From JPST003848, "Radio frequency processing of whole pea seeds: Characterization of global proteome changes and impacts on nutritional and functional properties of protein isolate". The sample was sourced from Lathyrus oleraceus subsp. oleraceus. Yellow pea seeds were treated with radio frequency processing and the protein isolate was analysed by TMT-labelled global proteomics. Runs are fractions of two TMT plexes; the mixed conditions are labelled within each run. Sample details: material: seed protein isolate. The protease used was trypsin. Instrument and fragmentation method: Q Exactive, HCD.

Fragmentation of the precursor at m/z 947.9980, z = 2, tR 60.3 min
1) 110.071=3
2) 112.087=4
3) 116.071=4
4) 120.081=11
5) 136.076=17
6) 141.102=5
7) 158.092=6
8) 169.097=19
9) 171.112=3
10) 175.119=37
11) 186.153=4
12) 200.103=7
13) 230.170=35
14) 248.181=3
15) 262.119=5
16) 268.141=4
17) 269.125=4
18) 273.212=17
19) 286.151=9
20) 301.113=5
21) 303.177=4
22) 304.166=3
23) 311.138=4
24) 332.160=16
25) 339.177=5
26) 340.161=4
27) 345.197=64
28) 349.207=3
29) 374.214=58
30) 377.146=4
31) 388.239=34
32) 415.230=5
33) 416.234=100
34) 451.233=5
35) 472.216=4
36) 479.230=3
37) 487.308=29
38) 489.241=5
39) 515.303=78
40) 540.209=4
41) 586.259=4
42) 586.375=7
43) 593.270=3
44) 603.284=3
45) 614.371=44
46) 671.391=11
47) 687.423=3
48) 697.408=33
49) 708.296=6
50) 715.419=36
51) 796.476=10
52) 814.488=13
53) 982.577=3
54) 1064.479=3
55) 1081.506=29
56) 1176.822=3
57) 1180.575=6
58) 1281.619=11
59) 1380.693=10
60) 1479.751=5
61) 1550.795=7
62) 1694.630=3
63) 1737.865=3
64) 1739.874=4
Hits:
#1 [+229.1629]-DAVVTVPAYFNDAQR	0.99
PTMs: a TMT 6/10/11-plex tag on the N-terminus
Elemental formula: C82[13C]4H132N21[15N]O26
Theoretical neutral mass: 1893.9788 Da
Precursor error: +1.4 ppm
Share of listed intensity explained: 90%
Cleavages seen: 12 of 14
Order not fixed by the main ion series: P7-A8, Y9-F10
Fragment ions: 416.234 is b2; 515.303 is b3; 345.197 is b1; 374.214 is y3; 614.371 is b4; 175.119 is y1; 715.419 is b5; 230.170 is whole tag; 388.239 is a2; 697.408 is b5-H2O; 1081.506 is y9; 487.308 is a3; 169.097 is PA internal; 136.076 is immonium Y; 332.160 is PAY internal; 814.488 is b6; 120.081 is immonium F; 1281.619 is y11; 1380.693 is y12; 796.476 is b6-H2O; 286.151 is y2-NH3; 1550.795 is y14; 586.375 is a4; 200.103 is AQ internal; 158.092 is y1-NH3; 1180.575 is y10; 708.296 is PAYFND internal; 301.113 is NDA internal; 262.119 is FN internal; 1479.751 is y13; 489.241 is y4; 141.102 is PA-CO internal; 472.216 is y4-NH3; 540.209 is YFND internal; 377.146 is FND internal; 303.177 is y2; 311.138 is YF internal; 586.259 is y5-NH3; 112.087 is immonium R-NH3; 479.230 is PAYF internal; 687.423 is a5; 982.577 is b8; 603.284 is y5; 593.270 is PAYFN internal; 1064.479 is y9-NH3; 171.112 is AV internal